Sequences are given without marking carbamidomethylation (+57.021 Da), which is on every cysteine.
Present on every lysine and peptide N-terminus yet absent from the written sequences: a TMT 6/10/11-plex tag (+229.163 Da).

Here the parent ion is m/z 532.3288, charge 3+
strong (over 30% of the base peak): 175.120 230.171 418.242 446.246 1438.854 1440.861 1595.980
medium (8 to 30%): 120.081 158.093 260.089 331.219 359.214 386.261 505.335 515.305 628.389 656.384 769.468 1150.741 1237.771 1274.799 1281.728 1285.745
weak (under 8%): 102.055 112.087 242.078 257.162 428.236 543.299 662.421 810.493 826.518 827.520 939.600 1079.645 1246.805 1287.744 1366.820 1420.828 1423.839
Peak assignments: y1 +R 175.120, y4 +FKF 826.518, y5 +L 939.600, b1 +E 359.214, b2 +S 446.246, b3 +P 543.299, b4 +L 656.384, b5 +L 769.468, y1-NH3 158.093, y3-NH3 662.421, b2-H2O 428.236, a1 331.219, a3 515.305, a4 628.389, internal-FK 505.335, E immonium 102.055, R-NH3 immonium 112.087, F immonium 120.081, whole tag 230.171
Rank 1: ESPLLFKFR (0.99)
Formula: C71[13C]8H125N15[15N]2O17
Calculated monoisotopic mass: 1593.9648 Da
Explained intensity: 44%
Precursor neutral mass: 1593.965 Da

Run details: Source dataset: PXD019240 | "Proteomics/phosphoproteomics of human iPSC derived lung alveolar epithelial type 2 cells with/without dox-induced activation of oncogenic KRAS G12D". Organism of origin: Homo sapiens. Experimental condition: strain: iPSC line with NKX2-1 GFP and SFTPC tdTomato reporters; material: iPSC-derived alveolar epithelial type 2 cells; genotype: doxycycline-inducible KRAS G12D in AAVS1; extract: whole proteome; tmt mix: doxycycline vs vehicle. The sample was digested using trypsin. The experiment used Q Exactive HF-X as its mass spectrometer. Fragments with a clear isotope pattern were recalculated as singly charged ions.